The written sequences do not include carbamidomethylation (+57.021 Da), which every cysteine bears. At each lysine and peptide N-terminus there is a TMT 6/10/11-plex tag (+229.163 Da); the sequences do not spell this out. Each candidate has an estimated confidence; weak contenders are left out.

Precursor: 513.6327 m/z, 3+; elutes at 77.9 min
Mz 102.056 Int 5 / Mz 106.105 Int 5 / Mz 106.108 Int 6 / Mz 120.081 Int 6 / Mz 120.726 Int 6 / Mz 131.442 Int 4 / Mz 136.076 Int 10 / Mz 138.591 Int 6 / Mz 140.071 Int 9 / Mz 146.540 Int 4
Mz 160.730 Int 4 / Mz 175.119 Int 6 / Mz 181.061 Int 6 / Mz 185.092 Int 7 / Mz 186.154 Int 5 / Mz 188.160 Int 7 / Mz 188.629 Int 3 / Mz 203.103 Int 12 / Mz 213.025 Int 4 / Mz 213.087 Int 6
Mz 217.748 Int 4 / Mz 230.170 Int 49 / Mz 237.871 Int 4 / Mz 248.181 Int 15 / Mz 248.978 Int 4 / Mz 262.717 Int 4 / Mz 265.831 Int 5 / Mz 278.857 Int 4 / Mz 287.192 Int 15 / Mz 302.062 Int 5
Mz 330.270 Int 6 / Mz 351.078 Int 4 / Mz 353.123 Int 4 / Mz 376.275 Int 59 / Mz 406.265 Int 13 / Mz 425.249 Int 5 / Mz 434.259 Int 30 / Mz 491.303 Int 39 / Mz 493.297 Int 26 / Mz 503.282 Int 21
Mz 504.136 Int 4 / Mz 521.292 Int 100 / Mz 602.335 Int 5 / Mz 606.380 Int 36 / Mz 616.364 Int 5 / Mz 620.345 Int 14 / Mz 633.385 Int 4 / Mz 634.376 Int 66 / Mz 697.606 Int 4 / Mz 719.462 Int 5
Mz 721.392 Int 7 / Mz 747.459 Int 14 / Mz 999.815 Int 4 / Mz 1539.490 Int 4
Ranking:
#1 GFSLLATEDK (confidence 99%)
Molecular formula: C64[13C]8H117N13[15N]2O21
Theoretical neutral mass: 1537.8758 Da
Precursor error: +0.3 ppm
Intensity explained: 73%
Bond coverage: 9 of 9
Protein match: Poly [ADP-ribose] polymerase 1 (PARP1, P09874)
Location: 183-192
Species: Homo sapiens
Stretches of unproven order: none
Matched peaks: b(3) = 521.29, b(4) = 634.38, y(1) = 376.28, tag ion = 230.17, y(2) = 491.30, a(4) = 606.38, b(2) = 434.26, a(3) = 493.30, b(3)-H2O = 503.28, b(1) = 287.19, b(5) = 747.46, y(3) = 620.35, a(2) = 406.27, y(4) = 721.39, immonium F = 120.08, y(3)-H2O = 602.34, b(4)-H2O = 616.36, a(5) = 719.46, immonium E = 102.06

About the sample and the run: The material is from Homo sapiens. Recorded for this sample: strain: HEK293; material: cell lysate; treatment: anti-myc co-immunoprecipitation (PMP22 bait); extract: anti-myc immunoprecipitate; method: TMT 6-plex, MudPIT LC-MS/MS. For digestion, trypsin was used. Which fragmentation method? HCD.